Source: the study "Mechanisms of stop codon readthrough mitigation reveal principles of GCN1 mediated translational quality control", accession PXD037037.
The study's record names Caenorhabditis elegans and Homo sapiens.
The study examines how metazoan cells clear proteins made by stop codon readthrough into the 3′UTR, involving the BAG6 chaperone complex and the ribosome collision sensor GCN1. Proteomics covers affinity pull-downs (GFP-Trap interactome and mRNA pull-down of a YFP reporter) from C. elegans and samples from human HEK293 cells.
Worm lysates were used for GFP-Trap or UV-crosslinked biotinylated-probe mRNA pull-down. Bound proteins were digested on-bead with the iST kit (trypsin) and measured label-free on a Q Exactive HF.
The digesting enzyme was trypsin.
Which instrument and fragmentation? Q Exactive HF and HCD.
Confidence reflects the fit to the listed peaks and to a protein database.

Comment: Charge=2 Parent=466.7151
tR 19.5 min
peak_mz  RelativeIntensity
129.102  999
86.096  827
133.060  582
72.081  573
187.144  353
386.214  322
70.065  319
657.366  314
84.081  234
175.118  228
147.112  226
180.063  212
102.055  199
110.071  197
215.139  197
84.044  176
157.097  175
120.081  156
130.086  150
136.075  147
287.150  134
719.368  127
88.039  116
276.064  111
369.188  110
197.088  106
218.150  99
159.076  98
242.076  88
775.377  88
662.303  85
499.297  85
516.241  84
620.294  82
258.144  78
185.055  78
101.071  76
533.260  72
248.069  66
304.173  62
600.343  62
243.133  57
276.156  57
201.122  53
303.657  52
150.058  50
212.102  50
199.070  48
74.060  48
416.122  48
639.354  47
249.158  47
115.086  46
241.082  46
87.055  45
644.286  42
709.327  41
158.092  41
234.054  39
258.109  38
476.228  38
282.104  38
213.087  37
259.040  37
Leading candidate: DC(cam)GTLPNR
ID confidence: very high, 99%
Modifications: carbamidomethylation on C2
Calculated monoisotopic mass: 931.4182 Da
Intensity explained: 29%
Backbone bonds with an ion: 5 of 7
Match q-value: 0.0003
Organism: Homo sapiens
Order not fixed by the main ion series: D1-C2, P6-N7
Peak labels: 175.118 (y1) | 386.214 (y3) | 499.297 (y4) | 600.343 (y5) | 657.366 (y6) | 276.064 (b2) | 158.092 (y1-17) | 369.188 (y3-17) | 639.354 (y6-18) | 416.122 (b4-18) | 88.039 (a1) | 248.069 (a2) | 70.065 (immonium P) | 74.060 (immonium T) | 86.096 (immonium L/I) | 87.055 (immonium N)